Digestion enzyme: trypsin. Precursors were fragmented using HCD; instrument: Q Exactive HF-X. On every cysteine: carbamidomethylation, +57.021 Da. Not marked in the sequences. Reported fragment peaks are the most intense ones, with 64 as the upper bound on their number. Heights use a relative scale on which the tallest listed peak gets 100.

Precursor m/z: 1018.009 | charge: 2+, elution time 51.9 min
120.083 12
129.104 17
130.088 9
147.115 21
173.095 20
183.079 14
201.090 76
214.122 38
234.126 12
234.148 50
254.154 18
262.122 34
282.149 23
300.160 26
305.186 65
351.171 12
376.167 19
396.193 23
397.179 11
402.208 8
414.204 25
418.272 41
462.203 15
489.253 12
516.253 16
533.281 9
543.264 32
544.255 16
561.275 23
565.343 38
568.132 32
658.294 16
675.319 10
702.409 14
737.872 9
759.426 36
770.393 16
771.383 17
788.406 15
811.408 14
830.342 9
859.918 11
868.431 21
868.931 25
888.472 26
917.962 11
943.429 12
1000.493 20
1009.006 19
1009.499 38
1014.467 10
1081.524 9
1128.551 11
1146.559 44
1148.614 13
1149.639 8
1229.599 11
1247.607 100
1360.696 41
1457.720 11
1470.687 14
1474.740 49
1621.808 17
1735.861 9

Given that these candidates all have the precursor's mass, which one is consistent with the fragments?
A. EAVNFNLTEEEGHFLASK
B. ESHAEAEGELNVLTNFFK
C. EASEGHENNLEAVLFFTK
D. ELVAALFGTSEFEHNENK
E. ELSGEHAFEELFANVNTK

Best fit: A
b and y ions matched to peaks: 23 for A, 1 for B, 3 for C, 1 for D and 1 for E.

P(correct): 99%
Annotation:
120.08,immonium F
129.10,y1-H2O+
130.09,y1-NH3+
147.12,y1+
173.10,a2+
183.08,b2-H2O+
201.09,b2+
214.12,internal VN
234.13,internal NF-CO
234.15,y2+
262.12,internal NF
282.15,b3-H2O+
300.16,b3+
305.19,y3+
376.17,internal NFN
396.19,b4-H2O+
397.18,b4-NH3+
414.20,b4+
418.27,y4+
489.25,internal NFNL
533.28,a5+
543.26,b5-H2O+
561.28,b5+
565.34,y5+
658.29,b6-NH3+
675.32,b6+
702.41,y6+
737.87,y13++
759.43,y7+
770.39,b7-H2O+
771.38,b7-NH3+
788.41,b7+
811.41,y14++
859.92,y15-NH3++
868.43,y15++
868.93,y15++ 13C
888.47,y8+
917.96,y16++
1000.49,b9-H2O+
1009.01,prec-H2O++
1009.50,prec-NH3++
1128.55,y10-H2O+
1146.56,y10+
1229.60,y11-H2O+
1247.61,y11+
1360.70,y12+
1457.72,y13-NH3+
1474.74,y13+
1621.81,y14+
1735.86,y15+